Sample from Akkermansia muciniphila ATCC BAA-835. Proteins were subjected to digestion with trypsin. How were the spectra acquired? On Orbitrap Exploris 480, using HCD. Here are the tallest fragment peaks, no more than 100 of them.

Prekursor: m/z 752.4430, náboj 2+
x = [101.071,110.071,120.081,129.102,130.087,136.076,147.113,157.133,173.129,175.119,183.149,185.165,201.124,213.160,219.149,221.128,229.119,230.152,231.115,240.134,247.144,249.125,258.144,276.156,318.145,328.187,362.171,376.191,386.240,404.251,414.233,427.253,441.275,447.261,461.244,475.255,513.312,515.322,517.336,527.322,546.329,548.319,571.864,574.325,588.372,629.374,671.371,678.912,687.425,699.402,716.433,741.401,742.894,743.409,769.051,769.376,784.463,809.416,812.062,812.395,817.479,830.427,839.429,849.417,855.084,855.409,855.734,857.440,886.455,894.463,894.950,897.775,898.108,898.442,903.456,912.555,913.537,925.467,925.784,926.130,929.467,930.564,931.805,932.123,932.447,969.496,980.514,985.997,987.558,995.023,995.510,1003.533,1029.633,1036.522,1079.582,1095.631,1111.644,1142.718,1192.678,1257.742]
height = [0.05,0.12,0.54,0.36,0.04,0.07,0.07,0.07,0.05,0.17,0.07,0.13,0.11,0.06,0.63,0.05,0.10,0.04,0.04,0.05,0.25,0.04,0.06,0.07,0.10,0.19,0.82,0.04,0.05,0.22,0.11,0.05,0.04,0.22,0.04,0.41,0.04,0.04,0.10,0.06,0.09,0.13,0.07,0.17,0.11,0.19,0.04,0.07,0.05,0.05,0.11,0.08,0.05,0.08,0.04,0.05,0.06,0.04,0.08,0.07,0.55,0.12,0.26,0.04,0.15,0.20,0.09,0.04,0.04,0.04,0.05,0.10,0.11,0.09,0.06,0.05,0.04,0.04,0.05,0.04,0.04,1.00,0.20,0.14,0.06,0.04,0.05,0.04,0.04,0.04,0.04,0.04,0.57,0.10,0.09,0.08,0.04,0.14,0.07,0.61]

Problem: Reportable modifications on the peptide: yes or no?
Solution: Negative.

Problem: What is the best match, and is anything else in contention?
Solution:
  FVDLVITQAIKEK | 0.99

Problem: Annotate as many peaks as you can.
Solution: 101.071 Imm-Q, 120.081 Imm-F, 129.102 y1-H2O, 130.087 y1-NH3, 147.113 y1, 185.165 internal LV-CO, 201.124 internal DL-CO, 213.160 internal LV, 219.149 a2, 229.119 internal DL, 247.144 b2, 258.144 y2-H2O, 276.156 y2, 328.187 internal VDL, 362.171 b3, 386.240 y3-H2O, 404.251 y3, 414.233 internal ITQA, 427.253 internal VDLV, 441.275 internal DLVI, 447.261 a4, 475.255 b4, 515.322 y9^2+, 517.336 y4, 546.329 a5, 571.864 y10^2+, 574.325 b5, 588.372 y5, 629.374 y11^2+, 678.912 y12^2+, 699.402 y6-NH3, 716.433 y6, 817.479 y7, 912.555 y8-H2O, 913.537 y8-NH3, 930.564 y8, 987.558 b9, 1029.633 y9, 1142.718 y10, 1257.742 y11

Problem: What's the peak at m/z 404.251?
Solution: At m/z 404.251 the ion is y3, which denotes the last 3 residues (KEK), charge 1+.